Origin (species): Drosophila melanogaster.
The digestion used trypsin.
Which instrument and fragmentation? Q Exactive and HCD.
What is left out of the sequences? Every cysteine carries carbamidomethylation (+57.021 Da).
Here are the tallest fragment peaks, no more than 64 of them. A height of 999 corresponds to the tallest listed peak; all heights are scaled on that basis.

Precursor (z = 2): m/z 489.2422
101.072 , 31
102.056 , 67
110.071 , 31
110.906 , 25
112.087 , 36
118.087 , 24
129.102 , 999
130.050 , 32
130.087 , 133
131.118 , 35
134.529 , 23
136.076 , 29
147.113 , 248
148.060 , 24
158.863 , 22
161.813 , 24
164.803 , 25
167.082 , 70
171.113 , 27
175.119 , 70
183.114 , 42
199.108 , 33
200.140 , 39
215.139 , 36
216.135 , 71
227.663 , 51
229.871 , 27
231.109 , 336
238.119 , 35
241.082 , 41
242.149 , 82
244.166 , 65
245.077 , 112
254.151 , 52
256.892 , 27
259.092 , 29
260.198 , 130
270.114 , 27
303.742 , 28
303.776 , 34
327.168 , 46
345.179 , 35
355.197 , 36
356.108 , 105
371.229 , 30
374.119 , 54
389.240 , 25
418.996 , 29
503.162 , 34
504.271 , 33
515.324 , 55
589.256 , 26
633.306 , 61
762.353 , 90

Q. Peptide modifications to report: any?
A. Nope.

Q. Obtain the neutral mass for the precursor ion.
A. 976.470 Da, calculated as (m/z − 1.00728) × 2.

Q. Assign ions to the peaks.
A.
147.113  y(1)
260.198  y(2)
389.240  y(3)
504.271  y(4)
633.306  y(5)
762.353  y(6)
216.135  b(2)
345.179  b(3)
589.256  b(5)
129.102  y(1)-H2O
130.087  y(1)-NH3
371.229  y(3)-H2O
199.108  b(2)-NH3
327.168  b(3)-H2O
356.108  int EED-H2O
374.119  int EED
503.162  int EEDE
102.056  E immonium

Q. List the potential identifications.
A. SKEEDELK
Assignment confidence: very high

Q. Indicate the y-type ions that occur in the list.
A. y1, y2, y3, y4, y5 and y6.

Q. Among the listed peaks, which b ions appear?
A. b2, b3 and b5.

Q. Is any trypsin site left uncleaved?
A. The missed-cleavage count is 1, with no cut after K2.

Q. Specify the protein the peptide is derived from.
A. Troponin T, skeletal muscle (up, P19351), residues 65 to 72; the same sequence is also encoded elsewhere (other genes: 1).